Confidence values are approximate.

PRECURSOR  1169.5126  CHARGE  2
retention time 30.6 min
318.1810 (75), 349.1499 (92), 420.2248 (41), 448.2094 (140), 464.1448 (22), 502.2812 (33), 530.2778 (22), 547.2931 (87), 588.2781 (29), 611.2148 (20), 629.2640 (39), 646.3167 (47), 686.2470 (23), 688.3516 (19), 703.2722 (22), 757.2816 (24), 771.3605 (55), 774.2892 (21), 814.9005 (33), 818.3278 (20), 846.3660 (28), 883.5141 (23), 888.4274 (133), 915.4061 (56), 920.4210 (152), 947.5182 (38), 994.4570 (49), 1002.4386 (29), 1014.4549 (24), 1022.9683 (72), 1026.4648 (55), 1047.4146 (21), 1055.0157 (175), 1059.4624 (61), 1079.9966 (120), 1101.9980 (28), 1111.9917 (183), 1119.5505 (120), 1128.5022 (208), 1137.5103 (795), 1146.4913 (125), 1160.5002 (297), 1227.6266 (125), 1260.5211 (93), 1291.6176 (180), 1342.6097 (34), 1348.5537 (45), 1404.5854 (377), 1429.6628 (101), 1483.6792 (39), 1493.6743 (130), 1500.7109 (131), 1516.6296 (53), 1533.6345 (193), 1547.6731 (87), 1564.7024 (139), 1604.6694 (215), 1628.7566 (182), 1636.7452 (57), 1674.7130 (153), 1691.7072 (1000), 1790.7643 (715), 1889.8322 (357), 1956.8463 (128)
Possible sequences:
  DNGPDFGAASDGDGDRNM(ox)VLGNK (99%)
PTMs: oxidation on M18
Precursor error: +7.6 ppm
Share of listed intensity explained: 36%
Bond coverage: 11 of 22
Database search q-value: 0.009
Fragment annotation: 318.18 is y3; 947.52 is y8; 1119.55 is y10; 1291.62 is y12; 646.32 is y12^2; 1493.67 is y14; 1564.70 is y15; 920.42 is y18^2; 1026.46 is y20^2; 1111.99 is y22^2; 703.27 is b7; 1047.41 is b11; 774.29 is b16^2; 883.51 is y8-CH4SO; 1500.71 is y15-CH4SO; 1547.67 is y15-NH3; 888.43 is y18-CH4SO^2; 1080.00 is y22-CH4SO^2; 686.25 is b7-NH3; 757.28 is b8-NH3; 1956.85 is b20-CH4SO; 1137.51 is precursor-CH4SO^2; 1160.50 is precursor-H2O^2

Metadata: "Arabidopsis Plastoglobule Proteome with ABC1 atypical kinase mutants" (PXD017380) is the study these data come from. The specimen is from Arabidopsis thaliana. Experimental condition: strain: Col-0; time: 2.5 weeks growth; medium: soil, 16 hour photoperiod. Digested with trypsin. These spectra were measured on Q Exactive.